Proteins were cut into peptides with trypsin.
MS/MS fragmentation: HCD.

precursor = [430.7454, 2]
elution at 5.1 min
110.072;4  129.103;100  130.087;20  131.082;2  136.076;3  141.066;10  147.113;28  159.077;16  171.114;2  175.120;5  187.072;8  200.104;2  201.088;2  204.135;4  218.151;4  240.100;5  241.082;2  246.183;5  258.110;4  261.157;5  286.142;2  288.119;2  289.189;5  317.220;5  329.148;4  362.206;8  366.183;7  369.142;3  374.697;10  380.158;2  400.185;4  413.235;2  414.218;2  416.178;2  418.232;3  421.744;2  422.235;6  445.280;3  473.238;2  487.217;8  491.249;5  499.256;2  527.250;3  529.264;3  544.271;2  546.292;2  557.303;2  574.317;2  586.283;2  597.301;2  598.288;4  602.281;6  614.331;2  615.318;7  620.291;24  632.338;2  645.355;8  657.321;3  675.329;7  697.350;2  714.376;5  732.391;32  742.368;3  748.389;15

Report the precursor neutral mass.
859.476 Da = 2 × (m/z − 1.00728).

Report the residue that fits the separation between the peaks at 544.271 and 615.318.
Gap: 71.047 | Match: alanine (A) | Residue mass: 71.037

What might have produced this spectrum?
KSAEQAVK
Estimated confidence: very high, 99%

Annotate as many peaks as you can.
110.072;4 [unassigned]  129.103;100 [y1-H2O]  130.087;20 [y1-NH3]  131.082;2 [unassigned]  136.076;3 [unassigned]  141.066;10 [unassigned]  147.113;28 [y1]  159.077;16 [unassigned]  171.114;2 [unassigned]  175.120;5 [unassigned]  187.072;8 [unassigned]  200.104;2 [unassigned]  201.088;2 [unassigned]  204.135;4 [unassigned]  218.151;4 [unassigned]  240.100;5 [unassigned]  241.082;2 [unassigned]  246.183;5 [y2]  258.110;4 [unassigned]  261.157;5 [unassigned]  286.142;2 [unassigned]  288.119;2 [internal SAE]  289.189;5 [unassigned]  317.220;5 [y3]  329.148;4 [internal AEQ]  362.206;8 [unassigned]  366.183;7 [unassigned]  369.142;3 [unassigned]  374.697;10 [unassigned]  380.158;2 [unassigned]  400.185;4 [internal AEQA]  413.235;2 [unassigned]  414.218;2 [unassigned]  416.178;2 [internal SAEQ]  418.232;3 [unassigned]  421.744;2 [prec-H2O(2+)]  422.235;6 [prec-NH3(2+)]  445.280;3 [y4]  473.238;2 [unassigned]  487.217;8 [unassigned]  491.249;5 [unassigned]  499.256;2 [unassigned]  527.250;3 [b5-NH3]  529.264;3 [unassigned]  544.271;2 [b5]  546.292;2 [unassigned]  557.303;2 [y5-NH3]  574.317;2 [y5]  586.283;2 [unassigned]  597.301;2 [b6-H2O]  598.288;4 [b6-NH3]  602.281;6 [unassigned]  614.331;2 [unassigned]  615.318;7 [b6]  620.291;24 [unassigned]  632.338;2 [unassigned]  645.355;8 [y6]  657.321;3 [unassigned]  675.329;7 [unassigned]  697.350;2 [b7-NH3]  714.376;5 [b7]  732.391;32 [y7]  742.368;3 [unassigned]  748.389;15 [unassigned]

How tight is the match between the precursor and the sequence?
Referenced to the computed m/z of 430.7454, the error is -0.1 ppm.

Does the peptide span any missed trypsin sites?
The chain stayed uncut after K1, which makes 1.